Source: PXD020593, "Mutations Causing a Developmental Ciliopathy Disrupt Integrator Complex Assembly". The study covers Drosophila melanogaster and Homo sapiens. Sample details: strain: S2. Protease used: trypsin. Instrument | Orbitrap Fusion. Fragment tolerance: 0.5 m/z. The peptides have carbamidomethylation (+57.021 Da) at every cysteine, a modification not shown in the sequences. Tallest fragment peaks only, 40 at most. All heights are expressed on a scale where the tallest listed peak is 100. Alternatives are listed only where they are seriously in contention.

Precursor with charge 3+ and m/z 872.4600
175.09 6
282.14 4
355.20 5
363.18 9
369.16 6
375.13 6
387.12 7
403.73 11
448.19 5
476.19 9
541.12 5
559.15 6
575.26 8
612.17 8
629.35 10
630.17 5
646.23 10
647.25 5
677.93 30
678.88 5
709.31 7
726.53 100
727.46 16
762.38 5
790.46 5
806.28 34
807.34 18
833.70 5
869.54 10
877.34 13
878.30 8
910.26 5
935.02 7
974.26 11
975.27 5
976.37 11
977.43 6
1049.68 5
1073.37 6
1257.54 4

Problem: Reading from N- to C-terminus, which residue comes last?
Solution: Residue: arginine (R).

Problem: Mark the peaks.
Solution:
- 175.09: y1
- 282.14: b3-H2O
- 355.20: y6^2+
- 403.73: y7^2+
- 575.26: b6
- 612.17: y5
- 629.35: y12^2+
- 677.93: y13^2+
- 709.31: y6
- 726.53: y14^2+
- 790.46: y16^2+
- 806.28: y7
- 807.34: y7 M+1
- 869.54: y18^2+
- 877.34: y8
- 935.02: y19^2+
- 976.37: y9
- 977.43: y9 M+1
- 1049.68: y22^2+
- 1257.54: y12

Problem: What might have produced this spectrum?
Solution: VSISMGTAMASGAPPPAIVAPPPKPDR
Confidence: 99%

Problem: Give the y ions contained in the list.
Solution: y1, y5, y6, y7, y8, y9, y12, y13, y14, y16, y18, y19 and y22.

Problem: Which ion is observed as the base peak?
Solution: mz=726.53; ion=y14^2+; description=the last 14 residues (PPPAIVAPPPKPDR), charge 2+

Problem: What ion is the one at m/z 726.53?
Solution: For m/z 726.53, the assignment is y14^2+: the last 14 residues (PPPAIVAPPPKPDR), charge 2+.